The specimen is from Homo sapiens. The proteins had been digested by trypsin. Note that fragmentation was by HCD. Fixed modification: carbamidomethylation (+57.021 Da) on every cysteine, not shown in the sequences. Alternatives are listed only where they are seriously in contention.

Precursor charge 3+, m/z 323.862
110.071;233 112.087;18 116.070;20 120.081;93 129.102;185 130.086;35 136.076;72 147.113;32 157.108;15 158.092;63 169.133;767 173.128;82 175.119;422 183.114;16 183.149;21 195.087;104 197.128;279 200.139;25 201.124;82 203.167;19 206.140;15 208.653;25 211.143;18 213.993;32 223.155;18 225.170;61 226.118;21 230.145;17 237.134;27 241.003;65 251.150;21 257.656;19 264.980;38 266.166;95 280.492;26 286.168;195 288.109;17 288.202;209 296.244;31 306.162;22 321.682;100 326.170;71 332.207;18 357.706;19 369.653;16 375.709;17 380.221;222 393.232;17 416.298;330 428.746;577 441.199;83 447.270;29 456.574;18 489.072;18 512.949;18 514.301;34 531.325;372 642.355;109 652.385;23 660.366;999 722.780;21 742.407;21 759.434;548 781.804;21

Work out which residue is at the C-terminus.
Arginine, symbol R.

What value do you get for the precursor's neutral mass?
The m/z less the proton mass (1.00728), all multiplied by 3, is 968.564 Da.

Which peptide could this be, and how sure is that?
LPVEDKIR
Confidence in the match: 99%

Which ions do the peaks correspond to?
[(112.087, "immonium R-NH3"), (157.108, "y1-H2O"), (158.092, "y1-NH3"), (169.133, "int. PV-CO"), (175.119, "y1"), (183.149, "a2"), (197.128, "int. PV"), (200.139, "y3-NH3++"), (208.653, "y3++"), (211.143, "b2"), (257.656, "y4-NH3++"), (266.166, "y4++"), (286.168, "y7+++"), (288.202, "y2"), (321.682, "y5-H2O++"), (326.170, "int. PVE"), (380.221, "y6++"), (416.298, "y3"), (428.746, "y7++"), (441.199, "int. PVED"), (514.301, "y4-NH3"), (531.325, "y4"), (642.355, "y5-H2O"), (660.366, "y5"), (742.407, "y6-NH3"), (759.434, "y6")]